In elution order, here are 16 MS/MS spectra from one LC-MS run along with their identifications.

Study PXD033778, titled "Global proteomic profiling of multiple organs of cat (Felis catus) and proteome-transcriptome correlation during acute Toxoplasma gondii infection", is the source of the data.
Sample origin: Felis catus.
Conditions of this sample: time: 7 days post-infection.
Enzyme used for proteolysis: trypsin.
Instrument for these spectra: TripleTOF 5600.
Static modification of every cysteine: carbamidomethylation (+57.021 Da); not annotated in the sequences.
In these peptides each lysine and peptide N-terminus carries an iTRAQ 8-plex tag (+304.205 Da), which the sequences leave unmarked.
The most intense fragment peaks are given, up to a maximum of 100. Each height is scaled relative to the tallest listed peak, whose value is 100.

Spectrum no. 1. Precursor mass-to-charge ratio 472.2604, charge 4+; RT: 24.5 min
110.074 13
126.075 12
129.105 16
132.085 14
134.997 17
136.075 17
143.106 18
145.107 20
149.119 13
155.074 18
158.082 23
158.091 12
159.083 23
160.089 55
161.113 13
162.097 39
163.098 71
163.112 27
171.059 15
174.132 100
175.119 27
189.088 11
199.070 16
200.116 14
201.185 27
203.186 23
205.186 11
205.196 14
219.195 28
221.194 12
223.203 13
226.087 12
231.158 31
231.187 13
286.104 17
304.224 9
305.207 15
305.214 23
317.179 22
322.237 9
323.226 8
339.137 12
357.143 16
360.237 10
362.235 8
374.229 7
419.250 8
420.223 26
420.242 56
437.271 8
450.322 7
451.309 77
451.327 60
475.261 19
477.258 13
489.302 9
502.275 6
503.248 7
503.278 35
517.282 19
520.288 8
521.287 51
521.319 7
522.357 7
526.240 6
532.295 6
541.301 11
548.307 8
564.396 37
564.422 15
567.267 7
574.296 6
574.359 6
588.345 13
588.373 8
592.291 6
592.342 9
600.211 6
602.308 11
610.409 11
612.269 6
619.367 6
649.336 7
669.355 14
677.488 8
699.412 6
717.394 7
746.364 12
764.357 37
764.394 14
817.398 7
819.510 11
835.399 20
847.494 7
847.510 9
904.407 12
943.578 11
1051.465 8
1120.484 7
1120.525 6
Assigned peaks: 451.309 y1, 564.396 y2, 677.488 y3, 420.242 b1, 521.287 b2, 649.336 b4, 764.357 b5, 835.399 b6, 1051.465 b8, 503.278 b2-18, 574.296 b3-18, 746.364 b5-18, 817.398 b6-18, 904.407 b7-18, 1120.525 b9-18, 305.207 intact tag
Assignment: DTAGDASESALLK, probable, 90%
PTMs: only the fixed ones | Formula: C66[13C]14H136N20[15N]2O29 | Precursor mass error: -6.8 ppm | Residues whose order the peaks leave open: A3-G4, S7-E8, S9-A10

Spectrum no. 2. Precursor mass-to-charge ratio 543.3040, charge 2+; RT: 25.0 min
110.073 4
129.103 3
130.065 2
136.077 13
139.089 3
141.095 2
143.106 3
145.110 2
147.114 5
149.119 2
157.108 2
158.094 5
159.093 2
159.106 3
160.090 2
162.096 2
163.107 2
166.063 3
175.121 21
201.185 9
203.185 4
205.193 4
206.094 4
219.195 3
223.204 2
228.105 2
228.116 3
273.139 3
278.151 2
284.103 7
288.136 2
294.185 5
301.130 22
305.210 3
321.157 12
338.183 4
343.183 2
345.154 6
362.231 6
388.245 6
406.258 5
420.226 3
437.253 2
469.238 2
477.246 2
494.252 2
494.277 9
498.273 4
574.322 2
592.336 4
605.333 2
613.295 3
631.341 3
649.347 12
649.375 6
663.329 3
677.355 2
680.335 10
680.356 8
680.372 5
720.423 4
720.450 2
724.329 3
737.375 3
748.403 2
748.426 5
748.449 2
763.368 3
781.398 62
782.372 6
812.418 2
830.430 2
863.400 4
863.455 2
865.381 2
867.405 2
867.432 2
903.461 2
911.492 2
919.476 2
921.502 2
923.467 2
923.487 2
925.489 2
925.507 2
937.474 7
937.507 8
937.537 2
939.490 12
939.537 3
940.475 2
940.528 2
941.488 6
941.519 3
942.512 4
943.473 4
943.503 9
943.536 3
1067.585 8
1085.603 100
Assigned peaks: 175.121 y1, 437.253 y3, 494.277 y4, 362.231 b1, 592.336 b3, 649.375 b4, 812.418 b5, 911.492 b6, 157.108 y1-18, 158.094 y1-17, 420.226 y3-17, 477.246 y4-17, 574.322 b3-18, 1085.603 parent, 136.077 imm. Y
Assignment: GVMGYVR, probable, 90%
PTMs: only the fixed ones | Formula: C41[13C]7H80N13[15N]O12S | Precursor mass error: -6.6 ppm | Residues whose order the peaks leave open: V2-M3

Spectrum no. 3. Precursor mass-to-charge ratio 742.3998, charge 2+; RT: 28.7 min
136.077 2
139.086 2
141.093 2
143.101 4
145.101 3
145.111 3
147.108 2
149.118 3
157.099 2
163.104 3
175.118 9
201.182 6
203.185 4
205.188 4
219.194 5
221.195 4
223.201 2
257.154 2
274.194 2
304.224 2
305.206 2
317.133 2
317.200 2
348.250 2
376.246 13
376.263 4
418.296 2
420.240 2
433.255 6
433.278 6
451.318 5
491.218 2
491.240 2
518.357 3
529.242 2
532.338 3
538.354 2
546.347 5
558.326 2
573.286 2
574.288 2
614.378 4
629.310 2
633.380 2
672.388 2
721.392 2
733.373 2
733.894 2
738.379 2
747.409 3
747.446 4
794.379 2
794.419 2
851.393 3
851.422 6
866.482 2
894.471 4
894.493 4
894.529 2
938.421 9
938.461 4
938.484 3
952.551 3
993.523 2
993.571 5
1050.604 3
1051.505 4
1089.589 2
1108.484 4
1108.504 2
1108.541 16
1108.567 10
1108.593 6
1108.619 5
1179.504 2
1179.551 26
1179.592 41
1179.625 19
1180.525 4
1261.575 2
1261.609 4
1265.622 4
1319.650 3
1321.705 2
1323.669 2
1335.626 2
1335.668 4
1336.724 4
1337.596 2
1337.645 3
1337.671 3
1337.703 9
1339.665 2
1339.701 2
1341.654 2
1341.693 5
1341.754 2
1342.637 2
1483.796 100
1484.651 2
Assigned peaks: 175.118 y1, 491.240 y4, 851.422 y8, 938.461 y9, 1108.567 y11, 376.246 b1, 433.278 b2, 546.347 b3, 633.380 b4, 894.493 b7, 993.571 b8, 1050.604 b9, 573.286 y5-17, 672.388 b5-18, 348.250 a1, 518.357 a3, 733.894 parent-17^2+, 1483.796 parent
Assignment: AGLSGGFVGCVR, confident, 99%
PTMs: only the fixed ones | Formula: C57[13C]7H106N19[15N]O18S | Precursor mass error: -4.7 ppm | Residues whose order the peaks leave open: G5-F7, C10-V11

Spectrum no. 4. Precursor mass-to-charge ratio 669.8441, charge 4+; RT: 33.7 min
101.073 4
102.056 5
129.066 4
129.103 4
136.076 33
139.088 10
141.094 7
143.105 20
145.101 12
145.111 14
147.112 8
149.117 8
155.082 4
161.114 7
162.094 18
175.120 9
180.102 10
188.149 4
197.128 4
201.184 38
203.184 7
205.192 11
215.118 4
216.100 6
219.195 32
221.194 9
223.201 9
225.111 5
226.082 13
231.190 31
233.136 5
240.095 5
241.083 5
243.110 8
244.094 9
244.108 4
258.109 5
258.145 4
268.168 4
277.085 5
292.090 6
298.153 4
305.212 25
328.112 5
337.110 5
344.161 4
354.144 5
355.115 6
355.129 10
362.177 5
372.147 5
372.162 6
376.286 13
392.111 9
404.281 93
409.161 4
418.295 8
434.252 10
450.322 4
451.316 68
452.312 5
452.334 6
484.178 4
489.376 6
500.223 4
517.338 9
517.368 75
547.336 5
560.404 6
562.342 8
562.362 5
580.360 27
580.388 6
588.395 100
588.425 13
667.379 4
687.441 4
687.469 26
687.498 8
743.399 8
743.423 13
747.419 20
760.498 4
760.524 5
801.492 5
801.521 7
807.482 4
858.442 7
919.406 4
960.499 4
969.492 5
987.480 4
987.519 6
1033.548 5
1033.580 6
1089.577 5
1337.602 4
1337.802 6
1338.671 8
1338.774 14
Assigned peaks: 451.316 y1, 580.360 y2, 743.423 y3, 858.442 y4, 987.480 y5, 404.281 b1, 517.368 b2, 588.395 b3, 687.469 b4, 801.521 b5, 562.342 y2-18, 969.492 y5-18, 376.286 a1, 489.376 a2, 560.404 a3, 226.082 int EN-18, 240.095 int QE-18, 243.110 int NQ, 244.094 int EN, 258.109 int QE, 277.085 int M[Oxidation]E, 392.111 int M[Oxidation]ED, 102.056 imm. E, 136.076 imm. Y, 305.212 intact tag
Assignment: VLAVNQENEQLM[Oxidation]EDYEK, confident, 99%
PTMs: oxidation on M12 | Formula: C101[13C]14H186N28[15N]2O40S | Precursor mass error: -3.8 ppm | Residues whose order the peaks leave open: Q6-M12

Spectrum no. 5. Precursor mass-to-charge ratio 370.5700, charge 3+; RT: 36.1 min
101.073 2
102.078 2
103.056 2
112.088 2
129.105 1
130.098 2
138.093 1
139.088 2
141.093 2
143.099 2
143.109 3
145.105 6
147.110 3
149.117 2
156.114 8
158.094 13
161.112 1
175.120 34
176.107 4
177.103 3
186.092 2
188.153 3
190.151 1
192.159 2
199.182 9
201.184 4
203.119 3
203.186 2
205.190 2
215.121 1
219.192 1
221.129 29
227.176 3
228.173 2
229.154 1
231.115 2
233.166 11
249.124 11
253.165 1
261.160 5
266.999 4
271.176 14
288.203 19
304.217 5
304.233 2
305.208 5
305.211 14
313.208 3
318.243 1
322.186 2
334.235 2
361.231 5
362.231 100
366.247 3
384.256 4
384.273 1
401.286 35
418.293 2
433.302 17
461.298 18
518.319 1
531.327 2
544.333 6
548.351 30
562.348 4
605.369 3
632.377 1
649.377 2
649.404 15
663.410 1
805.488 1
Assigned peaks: 175.120 y1, 288.203 y2, 401.286 y3, 548.351 y4, 649.404 y5, 362.231 b1, 461.298 b2, 562.348 b3, 158.094 y1-17, 271.176 y2-17, 384.256 y3-17, 531.327 y4-17, 632.377 y5-17, 544.333 b3-18, 334.235 a1, 433.302 a2, 221.129 int TF-28, 227.176 int LL, 233.166 int FL-28, 249.124 int TF, 261.160 int FL, 112.088 imm. R-17, 305.211 intact tag
Assignment: GVTFLLR, confident, 99%
PTMs: only the fixed ones | Formula: C45[13C]7H88N13[15N]O12 | Precursor mass error: -2.7 ppm | Residues whose order the peaks leave open: none

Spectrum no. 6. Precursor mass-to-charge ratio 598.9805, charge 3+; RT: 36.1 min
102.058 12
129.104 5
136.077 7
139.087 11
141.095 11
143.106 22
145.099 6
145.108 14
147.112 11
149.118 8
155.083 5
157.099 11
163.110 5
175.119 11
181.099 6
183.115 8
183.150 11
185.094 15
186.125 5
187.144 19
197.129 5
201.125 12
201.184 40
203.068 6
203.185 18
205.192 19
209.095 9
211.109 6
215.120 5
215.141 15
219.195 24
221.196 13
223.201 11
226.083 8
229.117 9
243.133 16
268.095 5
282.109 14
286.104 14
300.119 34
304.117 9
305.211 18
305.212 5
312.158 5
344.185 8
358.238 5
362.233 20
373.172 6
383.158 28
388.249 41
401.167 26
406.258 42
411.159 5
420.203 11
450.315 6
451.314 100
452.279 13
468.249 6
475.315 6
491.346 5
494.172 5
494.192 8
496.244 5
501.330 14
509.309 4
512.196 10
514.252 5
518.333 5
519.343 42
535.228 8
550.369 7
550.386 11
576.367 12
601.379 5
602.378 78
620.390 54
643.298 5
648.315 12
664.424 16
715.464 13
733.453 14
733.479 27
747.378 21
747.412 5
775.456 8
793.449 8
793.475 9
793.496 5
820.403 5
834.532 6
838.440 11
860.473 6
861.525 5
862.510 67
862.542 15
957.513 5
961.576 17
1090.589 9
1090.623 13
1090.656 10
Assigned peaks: 175.119 y1, 420.203 y3, 535.228 y4, 648.315 y5, 747.378 y6, 860.473 y7, 957.513 y8, 452.279 b1, 509.309 b2, 838.440 b6, 305.212 intact tag
Assignment: FGQGSGPIVLDNMR, probable, 90%
PTMs: only the fixed ones | Formula: C71[13C]7H127N22[15N]O23S | Precursor mass error: -11.4 ppm | Residues whose order the peaks leave open: Q3-G6, N12-M13

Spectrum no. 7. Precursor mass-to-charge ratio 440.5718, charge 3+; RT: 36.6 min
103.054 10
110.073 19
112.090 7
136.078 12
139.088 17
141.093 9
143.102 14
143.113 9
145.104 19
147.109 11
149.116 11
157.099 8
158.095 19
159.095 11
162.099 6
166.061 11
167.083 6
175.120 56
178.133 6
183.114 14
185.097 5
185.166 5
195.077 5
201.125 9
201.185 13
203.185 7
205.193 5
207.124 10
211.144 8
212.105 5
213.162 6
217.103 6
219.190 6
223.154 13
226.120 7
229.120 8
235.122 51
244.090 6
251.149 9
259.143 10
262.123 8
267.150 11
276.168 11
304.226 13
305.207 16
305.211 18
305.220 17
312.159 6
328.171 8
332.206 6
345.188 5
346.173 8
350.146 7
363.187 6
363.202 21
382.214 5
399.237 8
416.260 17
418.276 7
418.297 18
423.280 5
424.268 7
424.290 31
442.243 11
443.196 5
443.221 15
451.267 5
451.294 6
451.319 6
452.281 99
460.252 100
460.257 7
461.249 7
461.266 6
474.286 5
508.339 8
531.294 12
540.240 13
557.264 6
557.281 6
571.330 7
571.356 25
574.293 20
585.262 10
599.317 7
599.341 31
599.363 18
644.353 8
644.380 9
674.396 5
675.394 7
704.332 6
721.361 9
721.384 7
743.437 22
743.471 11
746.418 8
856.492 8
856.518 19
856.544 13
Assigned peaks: 175.120 y1, 276.168 y2, 363.202 y3, 460.252 y4, 574.293 y5, 721.361 y6, 452.281 b1, 599.341 b2, 746.418 b3, 158.095 y1-17, 259.143 y2-17, 345.188 y3-18, 346.173 y3-17, 442.243 y4-18, 443.221 y4-17, 557.264 y5-17, 704.332 y6-17, 424.290 a1, 571.356 a2, 305.211 intact tag
Assignment: FFFNPSTR, confident, 99%
PTMs: only the fixed ones | Formula: C56[13C]7H90N15[15N]O15 | Precursor mass error: -3.1 ppm | Residues whose order the peaks leave open: none

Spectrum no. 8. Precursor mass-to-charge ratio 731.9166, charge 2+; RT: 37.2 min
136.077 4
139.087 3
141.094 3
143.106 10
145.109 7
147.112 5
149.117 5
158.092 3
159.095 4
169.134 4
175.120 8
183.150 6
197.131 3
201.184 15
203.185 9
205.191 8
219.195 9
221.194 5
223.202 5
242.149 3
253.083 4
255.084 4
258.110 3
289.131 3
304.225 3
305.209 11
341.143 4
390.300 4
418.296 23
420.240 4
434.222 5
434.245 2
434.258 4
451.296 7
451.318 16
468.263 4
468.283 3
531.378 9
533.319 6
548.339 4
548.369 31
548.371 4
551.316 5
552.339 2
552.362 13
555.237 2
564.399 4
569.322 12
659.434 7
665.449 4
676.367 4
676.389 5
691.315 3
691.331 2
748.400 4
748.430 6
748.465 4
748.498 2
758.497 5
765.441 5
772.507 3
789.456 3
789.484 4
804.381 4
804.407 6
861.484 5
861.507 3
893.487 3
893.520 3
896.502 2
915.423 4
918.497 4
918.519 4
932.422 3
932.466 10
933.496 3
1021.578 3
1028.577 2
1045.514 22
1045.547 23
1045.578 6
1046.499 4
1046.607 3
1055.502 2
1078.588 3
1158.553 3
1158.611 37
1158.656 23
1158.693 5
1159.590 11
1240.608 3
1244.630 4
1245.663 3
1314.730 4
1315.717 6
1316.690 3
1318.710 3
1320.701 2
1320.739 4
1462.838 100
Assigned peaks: 175.120 y1, 434.222 y3, 691.315 y5, 804.407 y6, 932.466 y7, 1045.547 y8, 418.296 b1, 531.378 b2, 659.434 b3, 158.092 y1-17, 289.131 y2-17, 915.423 y7-17, 390.300 a1, 1462.838 parent
Assignment: LLQLQEQMR, confident, 99%
PTMs: only the fixed ones | Formula: C56[13C]7H111N18[15N]O18S | Precursor mass error: -6.4 ppm | Residues whose order the peaks leave open: Q5-E6, Q7-M8

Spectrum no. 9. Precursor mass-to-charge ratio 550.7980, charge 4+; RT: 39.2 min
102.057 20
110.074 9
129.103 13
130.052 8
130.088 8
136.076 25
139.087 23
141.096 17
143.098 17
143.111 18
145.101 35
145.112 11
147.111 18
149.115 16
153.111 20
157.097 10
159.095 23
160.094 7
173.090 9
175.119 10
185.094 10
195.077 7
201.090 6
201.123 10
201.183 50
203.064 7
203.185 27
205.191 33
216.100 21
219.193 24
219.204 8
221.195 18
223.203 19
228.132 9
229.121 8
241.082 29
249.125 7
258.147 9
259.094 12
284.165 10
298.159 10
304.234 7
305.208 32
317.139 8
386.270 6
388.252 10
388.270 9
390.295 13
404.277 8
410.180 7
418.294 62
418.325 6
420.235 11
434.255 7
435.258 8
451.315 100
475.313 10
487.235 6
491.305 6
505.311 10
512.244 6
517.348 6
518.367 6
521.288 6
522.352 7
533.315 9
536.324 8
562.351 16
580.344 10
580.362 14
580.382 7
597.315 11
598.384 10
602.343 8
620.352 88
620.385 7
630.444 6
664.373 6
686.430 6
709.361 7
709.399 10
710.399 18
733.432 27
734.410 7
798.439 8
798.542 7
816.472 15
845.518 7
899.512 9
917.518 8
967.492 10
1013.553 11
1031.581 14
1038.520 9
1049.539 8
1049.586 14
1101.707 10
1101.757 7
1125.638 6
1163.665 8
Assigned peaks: 451.315 y1, 580.362 y2, 709.399 y3, 967.492 y5, 1038.520 y6, 418.294 b1, 620.352 b3, 733.432 b4, 1049.586 b7, 562.351 y2-18, 602.343 b3-18, 816.472 b5-18, 917.518 b6-18, 390.295 a1
Assignment: ISDLTTNLAEEEEK, confident, 99%
PTMs: only the fixed ones | Formula: C80[13C]14H158N22[15N]2O35 | Precursor mass error: -4.7 ppm | Residues whose order the peaks leave open: S2-D3, T5-N7

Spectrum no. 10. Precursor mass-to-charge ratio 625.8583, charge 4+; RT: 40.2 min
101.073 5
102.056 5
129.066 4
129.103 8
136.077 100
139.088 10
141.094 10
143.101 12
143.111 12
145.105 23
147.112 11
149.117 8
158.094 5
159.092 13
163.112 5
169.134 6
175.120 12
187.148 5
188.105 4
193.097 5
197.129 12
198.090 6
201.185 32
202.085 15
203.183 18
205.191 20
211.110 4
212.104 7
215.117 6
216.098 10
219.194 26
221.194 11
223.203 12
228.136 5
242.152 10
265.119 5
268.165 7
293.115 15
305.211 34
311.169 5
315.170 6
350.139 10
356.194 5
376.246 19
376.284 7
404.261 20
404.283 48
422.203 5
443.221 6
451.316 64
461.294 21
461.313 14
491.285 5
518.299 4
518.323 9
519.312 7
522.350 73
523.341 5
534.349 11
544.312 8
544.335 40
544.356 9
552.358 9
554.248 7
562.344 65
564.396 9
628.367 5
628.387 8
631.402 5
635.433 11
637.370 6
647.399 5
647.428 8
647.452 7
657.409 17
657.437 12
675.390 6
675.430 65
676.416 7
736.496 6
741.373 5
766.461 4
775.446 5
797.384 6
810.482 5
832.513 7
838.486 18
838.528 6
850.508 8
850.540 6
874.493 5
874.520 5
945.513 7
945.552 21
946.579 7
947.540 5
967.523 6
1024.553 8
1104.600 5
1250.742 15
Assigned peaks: 451.316 y1, 522.350 y2, 635.433 y3, 736.496 y4, 850.540 y5, 404.283 b1, 461.294 b2, 562.344 b3, 675.430 b4, 838.486 b5, 967.523 b6, 1024.553 b7, 832.513 y5-18, 946.579 y6-17, 544.335 b3-18, 657.437 b4-18, 376.284 a1, 534.349 a3, 129.066 int GA, 216.098 int NT, 443.221 int SNIQ, 136.077 imm. Y, 305.211 intact tag
Assignment: VGTIYEGASNIQLNTIAK, confident, 99%
PTMs: only the fixed ones | Formula: C97[13C]14H186N28[15N]2O34 | Precursor mass error: -4.7 ppm | Residues whose order the peaks leave open: A8-L13

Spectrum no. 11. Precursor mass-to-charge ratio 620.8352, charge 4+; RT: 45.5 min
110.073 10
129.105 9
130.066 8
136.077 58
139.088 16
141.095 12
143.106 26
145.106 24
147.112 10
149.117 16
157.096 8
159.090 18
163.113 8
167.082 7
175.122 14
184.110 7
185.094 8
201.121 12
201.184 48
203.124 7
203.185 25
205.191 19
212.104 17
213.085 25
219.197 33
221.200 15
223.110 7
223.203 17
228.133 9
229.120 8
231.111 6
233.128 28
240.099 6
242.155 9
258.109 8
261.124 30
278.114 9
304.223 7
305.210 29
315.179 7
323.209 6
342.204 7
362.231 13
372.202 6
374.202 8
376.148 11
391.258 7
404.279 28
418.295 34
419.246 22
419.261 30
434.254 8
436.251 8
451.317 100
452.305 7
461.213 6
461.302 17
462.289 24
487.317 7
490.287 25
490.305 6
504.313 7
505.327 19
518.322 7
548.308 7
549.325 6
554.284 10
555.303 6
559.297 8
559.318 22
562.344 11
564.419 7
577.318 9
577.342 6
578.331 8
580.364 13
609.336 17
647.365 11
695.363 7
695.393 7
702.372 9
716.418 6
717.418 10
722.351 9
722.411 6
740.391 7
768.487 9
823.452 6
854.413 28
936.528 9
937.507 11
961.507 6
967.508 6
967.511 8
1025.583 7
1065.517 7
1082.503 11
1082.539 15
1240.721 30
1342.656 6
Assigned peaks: 451.317 y1, 768.487 y4, 1025.583 y6, 419.261 b1, 490.287 b2, 577.318 b3, 740.391 b4, 967.511 b6, 1082.539 b7, 1342.656 b9, 559.318 b3-18, 1065.517 b7-17, 391.258 a1, 462.289 a2, 549.325 a3, 376.148 int DPY, 136.077 imm. Y, 305.210 intact tag
Assignment: NASYNLDPYIQEFGIK, confident, 99%
PTMs: only the fixed ones | Formula: C100[13C]14H174N26[15N]2O33 | Precursor mass error: -3.7 ppm | Residues whose order the peaks leave open: N5-L6, P8-Y9, Q11-E12, F13-I15

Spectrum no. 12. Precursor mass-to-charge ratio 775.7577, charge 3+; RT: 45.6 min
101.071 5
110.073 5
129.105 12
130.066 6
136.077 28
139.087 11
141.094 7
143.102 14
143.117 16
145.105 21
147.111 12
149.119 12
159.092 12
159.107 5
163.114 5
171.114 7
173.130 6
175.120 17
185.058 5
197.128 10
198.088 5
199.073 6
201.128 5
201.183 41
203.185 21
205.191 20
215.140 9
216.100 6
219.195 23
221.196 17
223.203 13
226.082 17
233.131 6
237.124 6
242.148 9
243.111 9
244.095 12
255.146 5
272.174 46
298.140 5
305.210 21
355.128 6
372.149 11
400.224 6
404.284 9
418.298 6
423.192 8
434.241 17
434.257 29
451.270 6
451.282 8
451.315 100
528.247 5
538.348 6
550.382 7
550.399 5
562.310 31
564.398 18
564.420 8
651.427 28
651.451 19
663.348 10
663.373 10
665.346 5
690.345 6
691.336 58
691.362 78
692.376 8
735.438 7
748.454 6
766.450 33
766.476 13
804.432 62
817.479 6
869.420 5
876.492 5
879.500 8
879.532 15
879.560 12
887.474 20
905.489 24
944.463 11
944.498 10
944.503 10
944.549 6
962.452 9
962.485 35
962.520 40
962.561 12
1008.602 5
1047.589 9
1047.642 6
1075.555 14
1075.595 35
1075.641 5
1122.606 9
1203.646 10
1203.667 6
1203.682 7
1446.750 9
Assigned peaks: 451.315 y1, 564.398 y2, 651.427 y3, 766.450 y4, 879.532 y5, 1008.602 y6, 1122.606 y7, 434.257 b1, 562.310 b2, 691.362 b3, 804.432 b4, 905.489 b5, 962.520 b6, 1075.595 b7, 1203.646 b8, 1446.750 b10, 748.454 y4-18, 887.474 b5-18, 944.498 b6-18, 663.373 a3, 1047.589 a7, 372.149 int QNE, 101.071 imm. Q, 305.210 intact tag
Assignment: EQEITGLQNELDSLK, confident, 99%
PTMs: only the fixed ones | Formula: C86[13C]14H169N25[15N]2O35 | Precursor mass error: -7.4 ppm | Residues whose order the peaks leave open: none

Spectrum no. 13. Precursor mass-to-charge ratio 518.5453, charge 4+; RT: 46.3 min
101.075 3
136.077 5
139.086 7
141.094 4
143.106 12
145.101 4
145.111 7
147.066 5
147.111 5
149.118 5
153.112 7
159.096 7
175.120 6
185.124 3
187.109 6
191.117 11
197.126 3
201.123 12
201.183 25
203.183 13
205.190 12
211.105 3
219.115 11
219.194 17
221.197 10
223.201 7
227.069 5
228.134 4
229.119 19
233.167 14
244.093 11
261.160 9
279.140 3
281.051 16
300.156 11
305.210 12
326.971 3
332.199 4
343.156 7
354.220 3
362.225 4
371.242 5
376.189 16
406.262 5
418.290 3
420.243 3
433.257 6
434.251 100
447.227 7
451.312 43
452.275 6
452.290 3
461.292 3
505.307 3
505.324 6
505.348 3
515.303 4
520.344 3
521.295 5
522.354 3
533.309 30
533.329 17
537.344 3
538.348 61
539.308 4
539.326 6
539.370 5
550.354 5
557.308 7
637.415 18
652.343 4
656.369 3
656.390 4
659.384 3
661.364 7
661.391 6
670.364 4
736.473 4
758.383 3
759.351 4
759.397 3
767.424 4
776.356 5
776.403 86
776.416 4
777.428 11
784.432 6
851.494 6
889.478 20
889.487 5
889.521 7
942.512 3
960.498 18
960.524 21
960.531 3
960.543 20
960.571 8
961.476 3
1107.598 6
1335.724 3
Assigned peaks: 451.312 y1, 538.348 y2, 637.415 y3, 736.473 y4, 851.494 y5, 434.251 b1, 533.329 b2, 661.391 b3, 776.403 b4, 889.487 b5, 960.531 b6, 1107.598 b7, 1335.724 b9, 520.344 y2-18, 261.160 y2-17^2+, 515.303 b2-18, 758.383 b4-18, 759.397 b4-17, 942.512 b6-18, 406.262 a1, 505.324 a2, 300.156 int DLA, 305.210 intact tag
Assignment: EVQDLAFLDVVSK, probable, 90%
PTMs: only the fixed ones | Formula: C80[13C]14H155N21[15N]2O28 | Precursor mass error: -14.5 ppm | Residues whose order the peaks leave open: none

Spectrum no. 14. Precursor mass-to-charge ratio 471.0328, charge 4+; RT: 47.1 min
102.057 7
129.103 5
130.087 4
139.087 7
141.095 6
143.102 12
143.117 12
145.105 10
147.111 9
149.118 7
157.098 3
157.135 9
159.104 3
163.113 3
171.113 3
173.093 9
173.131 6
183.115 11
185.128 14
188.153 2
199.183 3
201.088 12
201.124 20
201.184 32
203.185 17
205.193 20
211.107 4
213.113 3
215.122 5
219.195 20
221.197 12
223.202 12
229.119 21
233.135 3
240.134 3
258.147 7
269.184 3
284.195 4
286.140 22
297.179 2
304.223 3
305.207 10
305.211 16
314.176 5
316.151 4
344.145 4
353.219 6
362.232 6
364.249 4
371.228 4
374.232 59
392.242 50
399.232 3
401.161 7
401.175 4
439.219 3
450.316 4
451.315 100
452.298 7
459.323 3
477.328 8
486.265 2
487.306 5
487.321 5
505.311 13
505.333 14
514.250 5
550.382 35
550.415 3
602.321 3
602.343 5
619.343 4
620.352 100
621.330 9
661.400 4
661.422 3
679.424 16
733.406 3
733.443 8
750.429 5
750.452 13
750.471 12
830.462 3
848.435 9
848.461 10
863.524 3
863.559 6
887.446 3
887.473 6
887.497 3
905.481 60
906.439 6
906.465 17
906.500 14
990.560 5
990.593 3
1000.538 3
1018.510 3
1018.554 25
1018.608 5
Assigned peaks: 451.315 y1, 550.382 y2, 679.424 y3, 392.242 b1, 620.352 b3, 733.443 b4, 848.461 b5, 905.481 b6, 602.343 b3-18, 887.473 b6-18, 364.249 a1, 477.328 a2, 143.117 int GI-28, 171.113 int GI, 185.128 int IA, 201.124 int LD-28, 229.119 int LD, 284.195 int GII, 286.140 int LDG, 344.145 int DLD, 401.161 int DLDG, 305.211 intact tag
Assignment: SLDLDGIIAEVK, confident, 99%
PTMs: only the fixed ones | Formula: C70[13C]14H145N19[15N]2O26 | Precursor mass error: -3.1 ppm | Residues whose order the peaks leave open: L2-D3, I7-A9

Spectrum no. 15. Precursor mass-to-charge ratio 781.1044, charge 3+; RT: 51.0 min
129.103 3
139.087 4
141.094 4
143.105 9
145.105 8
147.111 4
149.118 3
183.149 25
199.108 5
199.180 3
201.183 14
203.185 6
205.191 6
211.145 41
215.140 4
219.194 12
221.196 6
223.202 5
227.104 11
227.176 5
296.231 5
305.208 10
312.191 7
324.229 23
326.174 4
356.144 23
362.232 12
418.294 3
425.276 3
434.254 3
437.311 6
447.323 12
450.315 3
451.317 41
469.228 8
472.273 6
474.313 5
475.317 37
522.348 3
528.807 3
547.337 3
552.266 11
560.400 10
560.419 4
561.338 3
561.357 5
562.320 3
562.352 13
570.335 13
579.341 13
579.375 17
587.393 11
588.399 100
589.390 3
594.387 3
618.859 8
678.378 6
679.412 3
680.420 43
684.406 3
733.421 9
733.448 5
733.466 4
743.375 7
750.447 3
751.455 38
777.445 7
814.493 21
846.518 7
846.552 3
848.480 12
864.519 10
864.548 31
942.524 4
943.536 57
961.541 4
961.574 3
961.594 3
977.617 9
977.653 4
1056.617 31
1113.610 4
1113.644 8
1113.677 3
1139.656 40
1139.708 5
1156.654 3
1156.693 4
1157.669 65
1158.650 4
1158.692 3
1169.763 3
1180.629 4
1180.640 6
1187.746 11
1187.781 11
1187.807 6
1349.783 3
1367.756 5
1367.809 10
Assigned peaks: 451.317 y1, 522.348 y2, 1180.629 y8, 434.254 b1, 547.337 b2, 678.378 b3, 777.445 b4, 848.480 b5, 961.574 b6
Assignment: ELMVALVTPPAMFDAK, probable, 90%
PTMs: only the fixed ones | Formula: C93[13C]14H177N23[15N]2O28S2 | Precursor mass error: -5.7 ppm | Residues whose order the peaks leave open: V7-T8, P9-D14

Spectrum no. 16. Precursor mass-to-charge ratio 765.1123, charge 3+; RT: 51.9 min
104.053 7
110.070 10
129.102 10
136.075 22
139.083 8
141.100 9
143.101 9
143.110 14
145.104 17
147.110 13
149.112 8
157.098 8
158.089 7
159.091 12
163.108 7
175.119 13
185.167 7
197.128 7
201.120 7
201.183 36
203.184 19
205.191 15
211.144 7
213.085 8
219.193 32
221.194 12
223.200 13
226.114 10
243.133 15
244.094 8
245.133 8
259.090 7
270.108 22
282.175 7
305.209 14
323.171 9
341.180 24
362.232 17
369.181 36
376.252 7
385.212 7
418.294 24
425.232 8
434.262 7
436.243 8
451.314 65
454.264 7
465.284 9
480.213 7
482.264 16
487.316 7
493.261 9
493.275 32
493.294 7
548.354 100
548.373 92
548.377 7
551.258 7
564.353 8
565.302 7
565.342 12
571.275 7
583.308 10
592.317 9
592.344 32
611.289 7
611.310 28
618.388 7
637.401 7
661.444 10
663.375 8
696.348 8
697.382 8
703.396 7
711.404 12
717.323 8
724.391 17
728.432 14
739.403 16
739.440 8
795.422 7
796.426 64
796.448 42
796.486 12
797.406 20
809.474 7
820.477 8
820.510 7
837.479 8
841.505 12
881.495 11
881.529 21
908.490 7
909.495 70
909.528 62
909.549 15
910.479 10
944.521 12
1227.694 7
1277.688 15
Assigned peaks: 451.314 y1, 548.373 y2, 661.444 y3, 362.232 b1, 493.275 b2, 592.344 b3, 739.403 b4, 796.426 b5, 909.528 b6, 1277.688 b10, 465.284 a2, 564.353 a3, 270.108 int PDG, 104.053 imm. M
Assignment: GMVFGIPDGVLELIPK, confident, 99%
PTMs: only the fixed ones | Formula: C93[13C]14H177N23[15N]2O27S | Precursor mass error: -9.9 ppm | Residues whose order the peaks leave open: P7-V10, L11-L13